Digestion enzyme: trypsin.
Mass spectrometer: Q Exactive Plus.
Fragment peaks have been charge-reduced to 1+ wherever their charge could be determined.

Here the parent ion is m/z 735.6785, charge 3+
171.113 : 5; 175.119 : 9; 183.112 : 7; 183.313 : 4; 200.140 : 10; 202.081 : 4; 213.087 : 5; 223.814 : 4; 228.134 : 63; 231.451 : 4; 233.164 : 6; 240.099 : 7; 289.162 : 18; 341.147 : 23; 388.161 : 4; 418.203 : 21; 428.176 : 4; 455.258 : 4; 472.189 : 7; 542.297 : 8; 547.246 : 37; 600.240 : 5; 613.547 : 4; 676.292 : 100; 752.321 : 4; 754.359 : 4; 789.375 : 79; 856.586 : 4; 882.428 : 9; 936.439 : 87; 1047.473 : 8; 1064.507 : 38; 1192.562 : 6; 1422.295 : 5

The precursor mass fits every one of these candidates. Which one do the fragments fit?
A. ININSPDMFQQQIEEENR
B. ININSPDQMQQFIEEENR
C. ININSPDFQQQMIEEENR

Select B (ININSPDQMQQFIEEENR). Counting the matched b and y ions gives 10 for A, 14 for B and 10 for C.

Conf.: secure, 99%
Labelled peaks: 175.119 = y1; 200.140 = a2; 202.081 = internal NS; 213.087 = internal PD; 228.134 = b2; 289.162 = y2; 341.147 = internal PDQ; 418.203 = y3; 428.176 = internal SPDQ; 455.258 = b4; 472.189 = internal PDQM; 542.297 = b5; 547.246 = y4; 600.240 = internal PDQMQ; 676.292 = y5; 754.359 = b7; 789.375 = y6; 882.428 = b8; 936.439 = y7; 1047.473 = y8-NH3; 1064.507 = y8; 1192.562 = y9